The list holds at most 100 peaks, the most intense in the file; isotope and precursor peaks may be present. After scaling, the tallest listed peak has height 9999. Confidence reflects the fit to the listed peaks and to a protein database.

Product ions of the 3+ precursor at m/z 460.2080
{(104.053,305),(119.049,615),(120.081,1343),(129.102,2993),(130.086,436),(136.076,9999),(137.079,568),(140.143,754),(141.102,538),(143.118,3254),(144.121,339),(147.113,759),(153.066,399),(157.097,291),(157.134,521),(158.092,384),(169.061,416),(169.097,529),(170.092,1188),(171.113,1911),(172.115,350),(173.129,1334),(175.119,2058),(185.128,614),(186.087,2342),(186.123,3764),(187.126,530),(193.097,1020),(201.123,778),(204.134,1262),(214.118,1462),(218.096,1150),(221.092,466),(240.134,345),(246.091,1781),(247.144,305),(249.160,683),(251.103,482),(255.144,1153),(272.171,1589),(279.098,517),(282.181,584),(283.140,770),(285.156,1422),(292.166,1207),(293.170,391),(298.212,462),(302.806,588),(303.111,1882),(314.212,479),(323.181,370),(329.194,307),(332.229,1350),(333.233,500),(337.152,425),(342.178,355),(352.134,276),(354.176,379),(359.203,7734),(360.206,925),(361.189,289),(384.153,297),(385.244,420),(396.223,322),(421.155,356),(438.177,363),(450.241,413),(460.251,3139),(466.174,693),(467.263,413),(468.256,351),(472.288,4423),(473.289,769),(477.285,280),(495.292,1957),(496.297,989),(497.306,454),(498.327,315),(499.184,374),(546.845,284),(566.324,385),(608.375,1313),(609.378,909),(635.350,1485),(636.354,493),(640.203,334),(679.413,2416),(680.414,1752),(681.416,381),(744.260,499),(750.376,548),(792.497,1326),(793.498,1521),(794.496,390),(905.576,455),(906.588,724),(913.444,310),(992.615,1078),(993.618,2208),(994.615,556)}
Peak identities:
136.076 Imm-Y
359.203 y3
472.288 y4
175.119 y1
303.111 b3
246.091 b2
272.171 y2
635.350 y5
255.144 y2-17
218.096 a2
360.206 y3 isotope
473.289 y4 isotope
466.174 b4
137.079 Imm-Y isotope
750.376 y6
744.260 b6
636.354 y5 isotope
158.092 y1-17
499.184 GYYD internal
438.177 a4
342.178 y3-17
913.444 y7
104.053 Imm-M
384.153 GYY internal
352.134 MGY internal
Putative peptide: NMGYYDYISPR [99%]
Calculated monoisotopic mass: 1377.6023 Da | Mass error: -0.1 ppm | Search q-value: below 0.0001 | Taxon: Mus musculus
Probable second peptide in the scan: VANVSLLALYKGK/3 at m/z 459.28, with y1 147.113, b2 171.113, y2 204.134, b3 285.156, y3 332.229, y4 495.292, y5 608.375, y6 679.413, y7 792.497, y8 905.576, y9 992.615

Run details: organism=Mus musculus. Experimental condition: strain: NRAS-mutated mouse melanoma cells; material: cultured melanoma cells; medium: HAM F-12 with 10% fetal bovine serum; extract: anti-ARAF immunoprecipitation, on-bead tryptic digest. For digestion, trypsin was used. Spectra were acquired by HCD fragmentation; the instrument was Q Exactive HF-X.